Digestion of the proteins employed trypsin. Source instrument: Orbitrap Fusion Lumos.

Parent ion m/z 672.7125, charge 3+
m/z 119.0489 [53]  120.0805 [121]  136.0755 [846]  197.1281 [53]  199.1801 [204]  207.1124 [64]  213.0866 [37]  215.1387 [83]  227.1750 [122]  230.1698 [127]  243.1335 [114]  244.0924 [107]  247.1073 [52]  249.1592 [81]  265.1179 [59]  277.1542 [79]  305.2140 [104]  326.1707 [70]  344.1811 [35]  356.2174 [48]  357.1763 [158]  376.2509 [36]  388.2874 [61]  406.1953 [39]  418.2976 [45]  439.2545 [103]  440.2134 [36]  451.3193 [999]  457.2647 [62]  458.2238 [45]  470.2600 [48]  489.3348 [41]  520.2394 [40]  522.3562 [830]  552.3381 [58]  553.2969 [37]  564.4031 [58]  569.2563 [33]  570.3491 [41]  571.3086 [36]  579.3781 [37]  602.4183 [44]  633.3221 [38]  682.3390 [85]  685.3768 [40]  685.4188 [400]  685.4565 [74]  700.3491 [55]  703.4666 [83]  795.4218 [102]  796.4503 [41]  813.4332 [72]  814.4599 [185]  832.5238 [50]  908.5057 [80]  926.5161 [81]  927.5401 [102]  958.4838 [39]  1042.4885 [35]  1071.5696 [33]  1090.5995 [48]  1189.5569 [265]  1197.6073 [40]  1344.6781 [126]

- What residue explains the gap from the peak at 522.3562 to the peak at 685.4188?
  The gap amounts to 163.0626; the matching residue is tyrosine (Y) at residue mass 163.0633.

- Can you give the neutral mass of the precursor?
  A neutral mass of 2015.116 Da follows from (m/z − 1.00728) × 3.

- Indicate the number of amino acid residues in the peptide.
  It has 14 residues.

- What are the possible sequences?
  LLETIDQLYLEYAK[+304.2071]
Match confidence: very high

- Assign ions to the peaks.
  imm. Y 136.0755
int(TI-H2O) 197.1281
a2 199.1801
int(TI) 215.1387
b2 227.1750
int(LE) 243.1335
int(DQ) 244.0924
int(LY-CO) 249.1592
int(LY) 277.1542
tag ion 305.2140
int(LET-H2O) 326.1707
int(LET) 344.1811
b3 356.2174
int(IDQ) 357.1763
int(YLE) 406.1953
b4-H2O 439.2545
y1 451.3193
b4 457.2647
int(TIDQ) 458.2238
int(IDQL) 470.2600
int(DQLY) 520.2394
y2 522.3562
b5-H2O 552.3381
int(YLEY) 569.2563
b5 570.3491
b6 685.3768
y3 685.4188
b7-H2O 795.4218
y4-H2O 796.4503
b7 813.4332
y4 814.4599
b8-H2O 908.5057
b8 926.5161
y5 927.5401
b9-H2O 1071.5696
y6 1090.5995

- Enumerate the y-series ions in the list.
  y1, y2, y3, y4, y5 and y6.

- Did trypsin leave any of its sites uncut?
  No missed cleavages.